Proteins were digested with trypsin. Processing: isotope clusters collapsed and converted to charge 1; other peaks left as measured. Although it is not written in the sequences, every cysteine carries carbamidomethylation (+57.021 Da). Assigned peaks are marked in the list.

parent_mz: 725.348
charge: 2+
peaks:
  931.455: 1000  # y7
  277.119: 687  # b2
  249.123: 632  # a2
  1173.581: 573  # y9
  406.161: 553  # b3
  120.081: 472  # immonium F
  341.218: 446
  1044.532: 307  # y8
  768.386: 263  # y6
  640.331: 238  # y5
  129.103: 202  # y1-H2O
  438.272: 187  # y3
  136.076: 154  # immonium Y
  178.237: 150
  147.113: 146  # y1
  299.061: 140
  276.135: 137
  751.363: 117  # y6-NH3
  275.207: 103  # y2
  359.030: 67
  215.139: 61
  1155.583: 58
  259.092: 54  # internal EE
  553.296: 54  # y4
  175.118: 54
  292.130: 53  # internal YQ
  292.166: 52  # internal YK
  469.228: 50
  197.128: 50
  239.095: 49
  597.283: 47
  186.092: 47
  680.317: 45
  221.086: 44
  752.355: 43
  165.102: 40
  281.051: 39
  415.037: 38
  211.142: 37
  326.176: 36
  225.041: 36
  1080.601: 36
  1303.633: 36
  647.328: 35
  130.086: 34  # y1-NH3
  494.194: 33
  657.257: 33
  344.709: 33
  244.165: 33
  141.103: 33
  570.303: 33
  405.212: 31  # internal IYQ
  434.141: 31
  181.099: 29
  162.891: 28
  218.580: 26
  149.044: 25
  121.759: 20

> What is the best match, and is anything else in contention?
* FEEIYQSDYKK (99%)

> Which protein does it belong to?
Isocitrate dehydrogenase [NADP] (LOC118262464, A0A2H1WMR5, Spodoptera frugiperda), residues 250 to 260 (other genes whose proteins hold it: 2).

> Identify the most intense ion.
The identity of the m/z 931.455 peak is y7: the last 7 residues (YQSDYKK), charge 1+.

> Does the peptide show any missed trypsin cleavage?
The sequence shows 1: after K10.

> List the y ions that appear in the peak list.
y1, y2, y3, y4, y5, y6, y7, y8 and y9.